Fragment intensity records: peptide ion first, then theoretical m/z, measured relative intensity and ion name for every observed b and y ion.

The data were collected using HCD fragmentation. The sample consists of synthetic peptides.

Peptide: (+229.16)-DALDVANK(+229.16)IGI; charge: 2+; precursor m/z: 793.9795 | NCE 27
699.922; 100 b9++
644.345; 55 b4
643.379; 48 b8++
943.614; 35 y7
728.432; 28 b10++
345.197; 20 b1
529.318; 19 b3
844.545; 14 y6
743.414; 13 b5
416.234; 12 b2
773.508; 11 y5
1058.641; 11 y8
814.451; 10 b6
1242.762; 10 y10
659.465; 8 y4
1171.725; 7 y9
928.494; 4 b7

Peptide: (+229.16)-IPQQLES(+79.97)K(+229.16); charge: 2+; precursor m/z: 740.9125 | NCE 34
343.254; 100 b1
376.276; 18 y1
696.424; 5 b4
568.366; 4 b3
938.551; 4 b6
1138.571; 4 y7
569.789; 3 y7++
809.508; 3 b5
440.307; 2 b2
543.274; 2 y2
785.401; 2 y4

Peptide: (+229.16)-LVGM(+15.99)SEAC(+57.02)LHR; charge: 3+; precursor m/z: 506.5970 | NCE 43
499.344; 100 b3
175.119; 57 y1
343.254; 52 b1
442.323; 34 b2
656.330; 34 y5
585.293; 26 y4
312.178; 25 y2
425.262; 22 y3
646.380; 14 b4
785.372; 6 y6
872.404; 6 y7
293.150; 5 y4++
156.593; 4 y2++
733.412; 4 b5
328.668; 2 y5++
862.454; 2 b6
213.135; 1 y3++

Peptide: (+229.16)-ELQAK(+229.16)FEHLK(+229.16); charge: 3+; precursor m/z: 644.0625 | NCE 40
376.276; 100 y1
489.360; 53 y2
359.213; 51 b1
600.355; 39 b3
626.419; 39 y3
652.884; 35 b7++
721.414; 29 b8++
902.530; 29 y5
472.297; 22 b2
671.393; 20 b4
514.829; 18 b5++
755.461; 18 y4
665.916; 16 y7++
588.363; 14 b6++
786.487; 14 y9++
630.397; 8 y6++
729.945; 8 y8++
1028.651; 8 b5
1175.719; 8 b6
1304.761; 8 b7

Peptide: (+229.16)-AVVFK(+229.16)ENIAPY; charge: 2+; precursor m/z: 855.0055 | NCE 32
715.942; 100 b9++
623.882; 77 b7++
680.424; 69 b8++
279.134; 24 y2
400.276; 13 b2
301.207; 12 b1
1246.756; 12 b7
566.860; 11 b6++
1430.877; 10 b9
499.344; 9 b3
1359.840; 8 b8
764.469; 6 b10++
350.171; 4 y3
502.339; 4 b5++
646.413; 4 b4
1210.667; 4 y8
1309.735; 4 y9
1003.670; 3 b5
1063.599; 3 y7
1132.713; 3 b6
1408.804; 3 y10
182.081; 1 y1

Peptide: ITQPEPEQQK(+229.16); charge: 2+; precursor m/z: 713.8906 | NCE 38
858.488; 100 y5
429.748; 80 y5++
1084.584; 46 y7
376.276; 37 y1
632.393; 34 y3
504.334; 28 y2
542.795; 15 y7++
761.435; 10 y4
987.531; 6 y6
215.139; 4 b2

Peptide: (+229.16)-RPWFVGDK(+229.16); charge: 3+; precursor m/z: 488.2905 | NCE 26
544.298; 100 b7++
548.324; 85 y3
376.276; 58 y1
647.393; 30 y4
458.274; 26 b5++
408.740; 16 b4++
491.303; 13 y2
486.784; 8 b6++
324.200; 6 y4++
794.461; 6 y5
193.639; 5 b1++
335.205; 5 b3++
386.271; 4 b1
539.300; 4 y7++
816.472; 4 b4

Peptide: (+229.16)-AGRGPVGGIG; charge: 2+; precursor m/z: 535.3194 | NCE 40
441.261; 100 b8++
189.123; 46 y2
497.803; 36 b9++
769.432; 26 y9
881.515; 26 b8
514.330; 23 b3
301.207; 20 b1
384.240; 20 b6++
412.751; 20 b7++
556.309; 20 y7
499.287; 15 y6
358.229; 10 b2
303.166; 8 y4
334.706; 8 b5++
571.351; 7 b4
824.494; 7 b7
246.145; 5 y3
767.473; 5 b6
668.404; 3 b5
712.410; 3 y8

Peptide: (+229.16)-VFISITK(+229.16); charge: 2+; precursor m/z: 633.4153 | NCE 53
329.239; 100 b1
476.307; 55 b2
477.323; 30 y2
376.276; 27 y1
589.391; 16 b3
677.440; 11 y4
676.423; 10 b4
590.407; 9 y3
790.524; 3 y5

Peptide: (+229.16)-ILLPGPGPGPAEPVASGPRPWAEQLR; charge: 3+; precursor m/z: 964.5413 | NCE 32
569.422; 100 b3
1162.101; 66 y23++
456.338; 64 b2
343.254; 31 b1
782.423; 17 y14++
175.119; 10 y1
723.497; 9 b5
416.262; 7 y3
1085.064; 7 y21++
1218.643; 7 y24++
1275.185; 7 y25++
877.571; 6 b7
1008.026; 6 y19++
1113.574; 6 y22++
899.473; 4 y7
930.989; 3 y17++
1031.645; 2 b9
1036.537; 2 y20++
1328.778; 2 b12
605.328; 1 y10++
666.475; 1 b4
1359.252; 1 b25++

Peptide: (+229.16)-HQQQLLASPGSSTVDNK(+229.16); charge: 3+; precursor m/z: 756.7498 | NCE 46
376.206; 100 b4++
367.229; 73 b1
312.177; 70 b3++
623.346; 70 b3
495.288; 62 b2
751.405; 54 b4
490.319; 51 y2
605.346; 35 y3
376.276; 23 y1
864.489; 23 b5
248.147; 21 b2++
432.748; 14 b5++
704.414; 13 y4
977.573; 10 b6
805.462; 7 y5
892.494; 5 y6
1036.547; 4 y8
184.118; 3 b1++
979.526; 3 y7
1048.610; 3 b7
1133.600; 3 y9

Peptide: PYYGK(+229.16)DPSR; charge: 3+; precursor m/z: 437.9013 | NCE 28
526.290; 100 y7++
607.822; 68 y8++
359.204; 47 y3
444.759; 23 y6++
261.123; 17 b2
477.250; 13 b6++
175.119; 5 y1
419.737; 2 b5++
424.187; 2 b3
474.231; 2 y4

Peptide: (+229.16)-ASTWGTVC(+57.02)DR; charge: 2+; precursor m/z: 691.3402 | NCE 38
175.119; 100 y1
833.435; 38 b6
301.207; 34 b1
489.287; 30 b3
732.388; 29 b5
388.239; 27 b2
1207.562; 25 b9
1081.473; 24 y9
675.366; 19 b4
707.314; 19 y6
893.393; 15 y7
932.504; 15 b7
994.441; 14 y8
290.146; 9 y2
450.177; 7 y3
549.245; 6 y4
1092.535; 3 b8

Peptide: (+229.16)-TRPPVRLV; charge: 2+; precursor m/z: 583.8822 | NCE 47
680.445; 100 y6
331.218; 48 b1
584.372; 37 b3
780.493; 37 b5
468.801; 35 b6++
487.319; 35 b2
231.170; 23 y2
583.393; 19 y5
525.343; 17 b7++
387.271; 15 y3
341.216; 10 b4++
118.086; 8 y1